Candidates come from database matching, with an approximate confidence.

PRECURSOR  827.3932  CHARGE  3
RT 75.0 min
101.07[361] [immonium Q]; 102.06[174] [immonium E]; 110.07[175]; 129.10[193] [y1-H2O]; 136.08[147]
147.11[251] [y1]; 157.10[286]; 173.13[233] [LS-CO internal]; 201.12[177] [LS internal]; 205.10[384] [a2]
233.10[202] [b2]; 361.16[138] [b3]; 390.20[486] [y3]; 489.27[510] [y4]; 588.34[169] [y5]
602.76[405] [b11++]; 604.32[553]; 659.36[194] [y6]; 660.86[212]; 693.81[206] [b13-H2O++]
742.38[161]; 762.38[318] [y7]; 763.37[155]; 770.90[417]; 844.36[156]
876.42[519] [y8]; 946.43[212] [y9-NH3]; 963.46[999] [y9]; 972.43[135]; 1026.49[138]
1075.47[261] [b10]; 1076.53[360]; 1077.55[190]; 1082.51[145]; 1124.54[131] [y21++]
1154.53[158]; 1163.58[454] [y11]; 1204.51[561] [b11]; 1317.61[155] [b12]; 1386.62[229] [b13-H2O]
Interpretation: TMQAARCPTDELSLSNCAVVNEK
How sure: 99%
Formula: C100H170N30O37S3 | Matched intensity: 70% | Bonds covered: 13 of 22 | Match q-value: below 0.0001 | Source protein: Vesicle-fusing ATPase (Nsf, P46460) | Organism: Mus musculus | Precursor neutral mass: 2479.158 Da

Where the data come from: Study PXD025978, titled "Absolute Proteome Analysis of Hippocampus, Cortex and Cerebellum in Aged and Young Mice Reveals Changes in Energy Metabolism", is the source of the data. Organism of origin: Mus musculus. The sample: strain: C57BL/10J; extract: SDS lysate, MED FASP LysC and trypsin digest. Enzyme used for proteolysis: trypsin. The fragmentation method was HCD, and the measurements were made on Q Exactive HF.